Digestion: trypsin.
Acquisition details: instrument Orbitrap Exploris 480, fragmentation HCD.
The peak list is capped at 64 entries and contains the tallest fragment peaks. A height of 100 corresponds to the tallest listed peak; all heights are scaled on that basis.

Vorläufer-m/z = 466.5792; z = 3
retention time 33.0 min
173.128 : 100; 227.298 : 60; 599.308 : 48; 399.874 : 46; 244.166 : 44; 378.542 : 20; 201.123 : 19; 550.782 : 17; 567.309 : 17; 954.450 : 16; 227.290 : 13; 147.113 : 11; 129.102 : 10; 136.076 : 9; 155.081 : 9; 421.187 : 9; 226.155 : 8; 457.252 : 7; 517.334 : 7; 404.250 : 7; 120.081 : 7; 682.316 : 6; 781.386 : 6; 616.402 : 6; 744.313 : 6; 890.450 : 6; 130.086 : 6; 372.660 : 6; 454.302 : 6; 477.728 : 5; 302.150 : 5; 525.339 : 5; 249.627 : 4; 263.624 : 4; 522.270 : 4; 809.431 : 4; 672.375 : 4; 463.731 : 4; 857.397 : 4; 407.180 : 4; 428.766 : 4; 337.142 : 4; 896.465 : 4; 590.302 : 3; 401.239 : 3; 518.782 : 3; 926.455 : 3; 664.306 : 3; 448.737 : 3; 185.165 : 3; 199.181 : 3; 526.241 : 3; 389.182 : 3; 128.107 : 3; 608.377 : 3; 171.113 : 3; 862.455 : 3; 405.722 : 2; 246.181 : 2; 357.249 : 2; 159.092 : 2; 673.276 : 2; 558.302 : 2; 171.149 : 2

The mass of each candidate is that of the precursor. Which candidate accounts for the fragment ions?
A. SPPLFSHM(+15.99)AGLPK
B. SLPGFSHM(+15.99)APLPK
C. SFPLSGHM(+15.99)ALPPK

Chosen: B (SLPGFSHM(+15.99)APLPK).

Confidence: 0.99
Annotation:
y1	147.113
y2	244.166
y3	357.249
y4	454.302
y5	525.339
y6	672.375
y7	809.431
y8	896.465
y8²⁺	448.737
y9²⁺	522.270
y10²⁺	550.782
y11²⁺	599.308
y11³⁺	399.874
b2	201.123
y1-H2O	129.102
y1-NH3	130.086
y2-H2O	226.155
y6-CH4SO	608.377
y10-CH4SO²⁺	518.782
y11-CH4SO²⁺	567.309
y11-H2O²⁺	590.302
a2	173.128
internal PG	155.081
internal PGF	302.150
internal PGFS	389.182
internal PGFSH	526.241
internal PGFSHM(+15.99)	673.276
imm(F)	120.081